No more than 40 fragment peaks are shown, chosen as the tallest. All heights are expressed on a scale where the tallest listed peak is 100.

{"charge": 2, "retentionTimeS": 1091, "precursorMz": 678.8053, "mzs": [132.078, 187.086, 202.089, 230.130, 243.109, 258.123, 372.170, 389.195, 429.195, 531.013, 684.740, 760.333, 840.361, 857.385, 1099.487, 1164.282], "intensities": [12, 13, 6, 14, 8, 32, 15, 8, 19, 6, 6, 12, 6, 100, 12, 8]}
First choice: AWNQPGNNGQDR
Estimated probability: 0.90
Also possible: none in contention
Mods: none; Formula: C55H81N21O20; Precursor error: -0.5 ppm; Explained intensity: 79%; Bonds covered: 4 of 11; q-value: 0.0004; Protein: Protein HflK (hflK, P0ABC8); Location: 2-13; Neutral mass: 1355.596 Da; Order not fixed by the main ion series: A1-W2, G6-R12
Ion assignments: 857.39 = y8, 258.12 = b2, 429.20 = y8++, 372.17 = b3, 230.13 = a2, 760.33 = y7, 1099.49 = y10, 243.11 = internal NQ, 840.36 = y8-NH3

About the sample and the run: Species listed for the study: Escherichia coli and Saccharomyces cerevisiae. Conditions of this sample: material: recombinant Trx-Pol32 RBM (aa 248-264) fusion protein expressed in E. coli; treatment: in vitro kinase reaction with TAP-tagged Cka2. Proteins were subjected to digestion with trypsin. Spectra were acquired by HCD fragmentation; the instrument was Orbitrap Exploris 480.